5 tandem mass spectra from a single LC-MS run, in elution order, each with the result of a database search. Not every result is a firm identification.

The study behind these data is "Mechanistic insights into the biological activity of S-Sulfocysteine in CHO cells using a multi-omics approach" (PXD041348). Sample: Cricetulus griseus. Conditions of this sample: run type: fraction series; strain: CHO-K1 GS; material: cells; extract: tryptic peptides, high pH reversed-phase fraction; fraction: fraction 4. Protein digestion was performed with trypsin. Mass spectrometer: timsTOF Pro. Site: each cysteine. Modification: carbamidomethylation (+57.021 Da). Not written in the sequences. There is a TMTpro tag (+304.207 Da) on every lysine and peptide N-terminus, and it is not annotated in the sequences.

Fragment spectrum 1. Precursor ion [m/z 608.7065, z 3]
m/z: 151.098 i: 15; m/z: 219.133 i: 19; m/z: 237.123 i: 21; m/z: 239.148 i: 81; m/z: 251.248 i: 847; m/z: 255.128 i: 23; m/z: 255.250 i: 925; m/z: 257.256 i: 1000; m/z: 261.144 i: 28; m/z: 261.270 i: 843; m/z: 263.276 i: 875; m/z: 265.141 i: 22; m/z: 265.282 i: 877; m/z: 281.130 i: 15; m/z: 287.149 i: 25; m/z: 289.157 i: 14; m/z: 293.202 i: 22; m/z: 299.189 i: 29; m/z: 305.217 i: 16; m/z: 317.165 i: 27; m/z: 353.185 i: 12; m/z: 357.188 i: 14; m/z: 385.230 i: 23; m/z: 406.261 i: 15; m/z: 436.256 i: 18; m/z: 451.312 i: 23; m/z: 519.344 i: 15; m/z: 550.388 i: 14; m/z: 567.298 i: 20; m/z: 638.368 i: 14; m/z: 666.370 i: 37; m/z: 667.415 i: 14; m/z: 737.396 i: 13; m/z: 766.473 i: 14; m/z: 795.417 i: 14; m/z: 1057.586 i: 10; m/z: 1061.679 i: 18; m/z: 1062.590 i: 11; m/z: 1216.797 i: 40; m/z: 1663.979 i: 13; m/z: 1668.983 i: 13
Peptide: MMVAGFKK (90%)
PTMs: only the fixed ones | Calculated monoisotopic mass: 1823.0983 Da | Residues whose order the peaks leave open: G5-K7
Peak assignments:
451.312 y1+
436.256 b1+
567.298 b2+
666.370 b3+
737.396 b4+
638.368 a3+
305.217 cleaved tag

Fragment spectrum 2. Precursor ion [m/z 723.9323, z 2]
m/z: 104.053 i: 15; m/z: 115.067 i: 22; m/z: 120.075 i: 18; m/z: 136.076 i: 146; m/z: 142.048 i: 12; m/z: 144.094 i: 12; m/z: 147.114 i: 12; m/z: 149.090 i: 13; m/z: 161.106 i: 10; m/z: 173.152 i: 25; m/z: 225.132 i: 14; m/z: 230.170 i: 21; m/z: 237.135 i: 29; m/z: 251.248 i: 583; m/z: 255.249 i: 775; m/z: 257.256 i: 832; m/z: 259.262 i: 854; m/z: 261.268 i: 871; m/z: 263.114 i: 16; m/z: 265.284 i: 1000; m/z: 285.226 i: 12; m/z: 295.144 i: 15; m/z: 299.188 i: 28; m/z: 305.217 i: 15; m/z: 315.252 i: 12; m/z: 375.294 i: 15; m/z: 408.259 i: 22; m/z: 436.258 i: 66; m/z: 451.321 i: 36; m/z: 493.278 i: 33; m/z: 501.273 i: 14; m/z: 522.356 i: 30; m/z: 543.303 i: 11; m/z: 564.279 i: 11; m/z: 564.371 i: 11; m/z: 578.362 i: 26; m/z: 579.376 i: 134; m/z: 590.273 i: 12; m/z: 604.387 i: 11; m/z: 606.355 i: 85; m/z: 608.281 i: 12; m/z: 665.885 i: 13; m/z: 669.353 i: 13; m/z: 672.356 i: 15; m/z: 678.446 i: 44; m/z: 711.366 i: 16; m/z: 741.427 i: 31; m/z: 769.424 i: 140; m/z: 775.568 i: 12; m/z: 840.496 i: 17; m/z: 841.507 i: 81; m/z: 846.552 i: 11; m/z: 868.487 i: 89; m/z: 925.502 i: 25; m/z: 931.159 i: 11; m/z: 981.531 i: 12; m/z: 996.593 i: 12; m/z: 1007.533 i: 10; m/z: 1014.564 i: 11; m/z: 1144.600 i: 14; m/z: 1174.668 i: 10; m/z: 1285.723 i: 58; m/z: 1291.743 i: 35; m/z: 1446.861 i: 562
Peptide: MGIYVGAK (90%)
PTMs: only the fixed ones | Calculated monoisotopic mass: 1445.8562 Da | Residues whose order the peaks leave open: none
Peak assignments:
451.321 y1+
522.356 y2+
579.376 y3+
678.446 y4+
841.507 y5+
436.258 b1+
493.278 b2+
606.355 b3+
769.424 b4+
868.487 b5+
925.502 b6+
408.259 a1+
578.362 a3+
741.427 a4+
840.496 a5+
1446.861 precursor+
104.053 immonium M
136.076 immonium Y

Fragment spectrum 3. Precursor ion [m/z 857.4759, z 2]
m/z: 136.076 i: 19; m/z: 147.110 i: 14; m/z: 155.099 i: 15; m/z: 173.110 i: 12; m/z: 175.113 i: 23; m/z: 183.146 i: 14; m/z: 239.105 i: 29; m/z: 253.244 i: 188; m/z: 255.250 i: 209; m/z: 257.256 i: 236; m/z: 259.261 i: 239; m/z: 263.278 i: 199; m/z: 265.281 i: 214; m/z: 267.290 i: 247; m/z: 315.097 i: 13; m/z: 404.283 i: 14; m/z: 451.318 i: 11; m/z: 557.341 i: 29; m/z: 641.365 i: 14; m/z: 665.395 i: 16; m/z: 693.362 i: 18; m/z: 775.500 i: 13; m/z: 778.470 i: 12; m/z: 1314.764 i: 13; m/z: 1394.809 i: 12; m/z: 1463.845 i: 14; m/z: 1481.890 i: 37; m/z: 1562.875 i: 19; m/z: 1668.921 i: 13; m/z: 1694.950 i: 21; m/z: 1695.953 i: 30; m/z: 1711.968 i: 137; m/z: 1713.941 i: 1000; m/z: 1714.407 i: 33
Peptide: VFNIYTDATPLR (90%)
PTMs: only the fixed ones | Calculated monoisotopic mass: 1712.9422 Da | Residues whose order the peaks leave open: F2-N3, Y5-D7, A8-R12
Peak assignments:
557.341 y5+
404.283 b1+
665.395 b3+
778.470 b4+
1713.941 precursor+
136.076 immonium Y

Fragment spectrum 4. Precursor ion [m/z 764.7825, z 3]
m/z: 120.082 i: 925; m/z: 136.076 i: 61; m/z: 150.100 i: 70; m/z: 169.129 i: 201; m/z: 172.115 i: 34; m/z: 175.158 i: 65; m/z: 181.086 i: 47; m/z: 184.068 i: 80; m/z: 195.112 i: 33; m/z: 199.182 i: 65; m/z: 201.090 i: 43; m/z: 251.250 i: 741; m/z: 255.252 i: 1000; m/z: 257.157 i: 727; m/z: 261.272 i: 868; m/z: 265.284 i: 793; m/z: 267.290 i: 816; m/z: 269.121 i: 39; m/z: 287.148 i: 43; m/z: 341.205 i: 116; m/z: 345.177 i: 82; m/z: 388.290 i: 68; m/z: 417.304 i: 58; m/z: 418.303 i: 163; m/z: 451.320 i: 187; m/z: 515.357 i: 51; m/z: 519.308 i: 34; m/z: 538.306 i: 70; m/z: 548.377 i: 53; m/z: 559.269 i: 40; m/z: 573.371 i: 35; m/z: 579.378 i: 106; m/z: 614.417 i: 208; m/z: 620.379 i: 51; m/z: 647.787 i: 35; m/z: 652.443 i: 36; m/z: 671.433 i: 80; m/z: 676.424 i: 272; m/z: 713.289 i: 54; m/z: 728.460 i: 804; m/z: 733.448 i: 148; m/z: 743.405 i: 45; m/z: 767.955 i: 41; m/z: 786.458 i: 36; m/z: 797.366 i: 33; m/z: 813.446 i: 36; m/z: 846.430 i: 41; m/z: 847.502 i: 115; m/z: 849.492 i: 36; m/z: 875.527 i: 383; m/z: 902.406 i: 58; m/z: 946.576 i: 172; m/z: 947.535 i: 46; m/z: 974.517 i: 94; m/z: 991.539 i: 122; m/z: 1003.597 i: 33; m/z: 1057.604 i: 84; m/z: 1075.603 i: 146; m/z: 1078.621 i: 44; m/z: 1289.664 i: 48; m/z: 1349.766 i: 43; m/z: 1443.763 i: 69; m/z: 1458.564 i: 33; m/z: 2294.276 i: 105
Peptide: LPVGGFAELIGSNGPQK (99%)
PTMs: only the fixed ones | Calculated monoisotopic mass: 2291.3135 Da | Residues whose order the peaks leave open: G11-S12
Peak assignments:
451.320 y1+
579.378 y2+
676.424 y3+
733.448 y4+
847.502 y5+
991.539 y7+
418.303 b1+
515.357 b2+
614.417 b3+
671.433 b4+
728.460 b5+
875.527 b6+
946.576 b7+
1075.603 b8+
974.517 y7-NH3+
1057.604 b8-H2O+
269.121 int. NGP
120.082 immonium F

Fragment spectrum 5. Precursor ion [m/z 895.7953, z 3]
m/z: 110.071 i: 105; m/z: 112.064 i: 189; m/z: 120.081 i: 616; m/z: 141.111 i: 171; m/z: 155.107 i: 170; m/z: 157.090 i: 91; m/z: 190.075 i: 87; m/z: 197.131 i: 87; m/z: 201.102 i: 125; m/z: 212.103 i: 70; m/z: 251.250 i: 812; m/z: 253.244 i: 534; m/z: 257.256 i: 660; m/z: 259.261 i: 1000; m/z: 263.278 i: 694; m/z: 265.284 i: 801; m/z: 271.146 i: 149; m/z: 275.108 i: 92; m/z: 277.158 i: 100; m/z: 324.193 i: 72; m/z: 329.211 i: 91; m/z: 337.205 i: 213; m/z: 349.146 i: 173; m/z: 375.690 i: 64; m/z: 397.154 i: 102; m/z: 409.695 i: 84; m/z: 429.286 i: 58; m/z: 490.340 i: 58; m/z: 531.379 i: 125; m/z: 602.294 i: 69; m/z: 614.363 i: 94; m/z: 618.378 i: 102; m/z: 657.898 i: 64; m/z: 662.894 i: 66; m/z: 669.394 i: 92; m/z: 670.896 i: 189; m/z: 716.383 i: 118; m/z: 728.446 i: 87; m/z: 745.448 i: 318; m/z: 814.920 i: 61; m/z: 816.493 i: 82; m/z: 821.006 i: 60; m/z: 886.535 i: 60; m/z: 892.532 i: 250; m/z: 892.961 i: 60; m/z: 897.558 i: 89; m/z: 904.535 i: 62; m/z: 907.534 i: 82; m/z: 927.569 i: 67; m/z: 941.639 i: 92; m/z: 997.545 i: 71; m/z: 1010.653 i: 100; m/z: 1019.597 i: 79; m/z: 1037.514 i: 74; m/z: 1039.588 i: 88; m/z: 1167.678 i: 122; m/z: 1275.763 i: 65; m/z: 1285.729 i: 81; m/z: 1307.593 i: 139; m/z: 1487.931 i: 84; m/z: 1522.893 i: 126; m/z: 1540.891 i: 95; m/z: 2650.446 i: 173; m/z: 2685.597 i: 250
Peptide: IAQQFFQLVGGSASECDTIPGR (60%) / anything else (40%)
Peak assignments:
409.695 y7++
745.448 b4+
892.532 b5+
1039.588 b6+
120.081 immonium F